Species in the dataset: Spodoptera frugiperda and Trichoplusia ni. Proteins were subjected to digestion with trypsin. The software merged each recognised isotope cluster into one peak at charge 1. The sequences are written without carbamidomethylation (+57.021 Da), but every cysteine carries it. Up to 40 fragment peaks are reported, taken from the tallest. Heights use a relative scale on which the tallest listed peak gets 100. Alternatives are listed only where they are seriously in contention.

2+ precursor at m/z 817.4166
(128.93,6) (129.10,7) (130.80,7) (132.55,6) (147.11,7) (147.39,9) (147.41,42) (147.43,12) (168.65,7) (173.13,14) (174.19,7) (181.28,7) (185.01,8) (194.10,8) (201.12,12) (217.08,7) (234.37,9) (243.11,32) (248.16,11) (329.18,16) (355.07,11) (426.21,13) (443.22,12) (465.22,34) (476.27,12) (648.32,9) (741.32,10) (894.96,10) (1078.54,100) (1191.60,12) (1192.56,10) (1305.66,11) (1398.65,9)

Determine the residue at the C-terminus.
Lysine, symbol K.

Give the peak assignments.
| m/z | ion |
|---|---|
| 129.10 | y1-H2O |
| 147.11 | y1 |
| 173.13 | a2 |
| 201.12 | b2 |
| 217.08 | internal SE |
| 243.11 | internal QN |
| 248.16 | y2 |
| 329.18 | b3 |
| 426.21 | b4-NH3 |
| 443.22 | b4 |
| 476.27 | y4 |
| 1078.54 | y10 |
| 1191.60 | y11 |
| 1305.66 | y12 |

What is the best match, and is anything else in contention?
SIQNISESAEVLDTK
Reliability: almost certain, 99%
Close rivals: none

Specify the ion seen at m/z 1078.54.
The identity of the m/z 1078.54 peak is y10: the last 10 residues (SESAEVLDTK), charge 1+.

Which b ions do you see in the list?
b2, b3 and b4.